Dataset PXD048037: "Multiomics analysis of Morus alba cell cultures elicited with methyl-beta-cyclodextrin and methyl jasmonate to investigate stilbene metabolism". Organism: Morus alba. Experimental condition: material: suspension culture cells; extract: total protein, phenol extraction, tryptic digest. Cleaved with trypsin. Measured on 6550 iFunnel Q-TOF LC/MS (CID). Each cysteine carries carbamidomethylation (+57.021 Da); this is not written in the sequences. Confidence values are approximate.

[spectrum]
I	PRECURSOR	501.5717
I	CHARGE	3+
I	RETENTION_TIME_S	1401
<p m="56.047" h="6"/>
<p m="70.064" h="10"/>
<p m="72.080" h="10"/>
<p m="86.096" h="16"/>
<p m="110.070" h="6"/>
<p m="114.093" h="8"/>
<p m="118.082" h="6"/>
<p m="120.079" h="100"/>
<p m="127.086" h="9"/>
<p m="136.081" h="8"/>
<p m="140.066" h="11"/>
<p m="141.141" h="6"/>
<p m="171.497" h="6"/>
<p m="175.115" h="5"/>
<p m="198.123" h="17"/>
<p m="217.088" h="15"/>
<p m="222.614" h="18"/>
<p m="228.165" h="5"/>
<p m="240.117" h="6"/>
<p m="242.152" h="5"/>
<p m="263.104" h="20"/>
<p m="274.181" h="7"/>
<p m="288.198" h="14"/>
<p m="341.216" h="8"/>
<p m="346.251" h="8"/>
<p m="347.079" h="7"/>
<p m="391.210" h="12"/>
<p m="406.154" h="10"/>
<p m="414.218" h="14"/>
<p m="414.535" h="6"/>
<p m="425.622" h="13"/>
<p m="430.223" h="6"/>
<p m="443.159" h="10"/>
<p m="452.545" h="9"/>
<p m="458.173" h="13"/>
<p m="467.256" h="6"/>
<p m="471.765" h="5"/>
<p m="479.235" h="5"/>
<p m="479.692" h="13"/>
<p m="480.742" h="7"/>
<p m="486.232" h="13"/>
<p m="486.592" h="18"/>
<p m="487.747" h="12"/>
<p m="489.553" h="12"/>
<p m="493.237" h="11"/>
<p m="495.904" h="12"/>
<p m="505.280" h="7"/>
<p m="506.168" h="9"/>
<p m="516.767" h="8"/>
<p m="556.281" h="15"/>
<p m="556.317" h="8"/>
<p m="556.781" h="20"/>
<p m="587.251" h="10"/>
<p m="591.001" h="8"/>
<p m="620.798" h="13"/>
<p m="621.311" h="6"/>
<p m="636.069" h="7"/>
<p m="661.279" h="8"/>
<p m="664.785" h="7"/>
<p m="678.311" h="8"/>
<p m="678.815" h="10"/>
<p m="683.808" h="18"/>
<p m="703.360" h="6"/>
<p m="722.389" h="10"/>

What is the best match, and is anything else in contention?
FDEHDRDSVNLR, 99%

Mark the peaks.
175.115 y1, 288.198 y2, 703.360 y6, 487.747 y8^2+, 556.281 y9^2+, 620.798 y10^2+, 678.311 y11^2+, 452.545 y11^3+, 263.104 b2, 458.173 b7^2+, 664.785 b11^2+, 479.235 y8-NH3^2+, 72.080 V immonium, 86.096 L/I immonium, 110.070 H immonium, 120.079 F immonium, 556.781 y9^2+ isotope, 678.815 y11^2+ isotope